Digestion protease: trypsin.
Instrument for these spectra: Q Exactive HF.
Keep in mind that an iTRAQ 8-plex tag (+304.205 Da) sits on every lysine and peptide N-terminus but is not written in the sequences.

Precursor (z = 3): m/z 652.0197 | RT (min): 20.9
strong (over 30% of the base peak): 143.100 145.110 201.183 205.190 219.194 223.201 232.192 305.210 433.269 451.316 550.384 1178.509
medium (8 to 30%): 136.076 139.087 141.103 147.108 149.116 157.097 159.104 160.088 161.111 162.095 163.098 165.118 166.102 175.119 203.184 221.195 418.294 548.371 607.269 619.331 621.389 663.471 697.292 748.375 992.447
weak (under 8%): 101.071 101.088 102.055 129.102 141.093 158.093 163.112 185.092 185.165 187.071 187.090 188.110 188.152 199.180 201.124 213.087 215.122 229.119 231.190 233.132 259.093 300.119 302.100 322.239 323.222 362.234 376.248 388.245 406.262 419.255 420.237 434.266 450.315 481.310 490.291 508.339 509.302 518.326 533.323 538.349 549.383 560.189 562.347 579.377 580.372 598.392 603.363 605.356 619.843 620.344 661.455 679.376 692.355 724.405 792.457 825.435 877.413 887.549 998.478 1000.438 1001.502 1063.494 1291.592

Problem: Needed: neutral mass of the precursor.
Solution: Multiplying (m/z − 1.00728) by 3 gives a neutral mass of 1953.037 Da.

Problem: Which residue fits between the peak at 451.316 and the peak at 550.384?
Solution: The two peaks differ by 99.068; this matches valine (V), residue mass 99.068.

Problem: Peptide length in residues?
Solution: Residues: 12.

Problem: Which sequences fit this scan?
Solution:
* QGEEEDADIIVK - 90%

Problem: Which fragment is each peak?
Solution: 451.316 (y1), 550.384 (y2), 663.471 (y3), 433.269 (b1), 490.291 (b2), 619.331 (b3), 748.375 (b4), 877.413 (b5), 992.447 (b6), 1178.509 (b8), 1291.592 (b9), 302.100 (internal DAD), 101.071 (imm. Q), 102.055 (imm. E), 305.210 (tag ion)

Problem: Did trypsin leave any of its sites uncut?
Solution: Missed sites: 0.

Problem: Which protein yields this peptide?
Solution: Poly-U binding splicing factor b (A0A3Q1EB52), residues 470 to 481; it is shared, with other genes numbering 2.

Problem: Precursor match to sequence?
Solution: Calculated m/z: 652.0245; error: -7.3 ppm.

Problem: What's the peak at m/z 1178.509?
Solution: It is b8 at m/z 1178.509: the first 8 residues (QGEEEDAD), charge 1+.